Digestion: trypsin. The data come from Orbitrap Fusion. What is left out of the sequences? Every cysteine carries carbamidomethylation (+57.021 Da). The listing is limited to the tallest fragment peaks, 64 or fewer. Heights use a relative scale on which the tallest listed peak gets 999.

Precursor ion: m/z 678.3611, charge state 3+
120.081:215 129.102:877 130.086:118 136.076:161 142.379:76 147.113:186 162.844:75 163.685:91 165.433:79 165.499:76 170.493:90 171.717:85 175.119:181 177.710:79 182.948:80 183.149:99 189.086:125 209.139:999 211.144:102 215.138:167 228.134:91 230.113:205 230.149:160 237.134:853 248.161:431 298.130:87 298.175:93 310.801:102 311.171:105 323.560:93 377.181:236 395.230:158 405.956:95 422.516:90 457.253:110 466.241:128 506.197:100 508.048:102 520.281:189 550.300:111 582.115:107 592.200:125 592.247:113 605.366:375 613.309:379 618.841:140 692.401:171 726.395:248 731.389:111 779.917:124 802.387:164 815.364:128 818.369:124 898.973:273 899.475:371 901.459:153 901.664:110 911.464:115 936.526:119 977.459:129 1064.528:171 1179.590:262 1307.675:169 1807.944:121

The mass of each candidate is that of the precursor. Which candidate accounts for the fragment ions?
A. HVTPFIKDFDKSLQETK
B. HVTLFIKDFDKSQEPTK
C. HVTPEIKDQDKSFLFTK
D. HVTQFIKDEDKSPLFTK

(D)
Series b and y, matched ions: 5 for A, 4 for B, 5 for C and 12 for D.

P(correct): 0.99
Peak assignments: 120.081 = imm(F), 129.102 = y1-18, 130.086 = y1-17, 147.113 = y1, 183.149 = int. PL-28, 209.139 = a2, 211.144 = int. PL, 230.113 = int. TQ, 230.149 = y2-18, 237.134 = b2, 248.161 = y2, 298.175 = int. SPL, 377.181 = int. TQF, 395.230 = y3, 466.241 = b4, 605.366 = y5, 613.309 = b5, 692.401 = y6, 726.395 = b6, 898.973 = y15^2, 899.475 = y15^2 M+1, 1179.590 = y10, 1307.675 = y11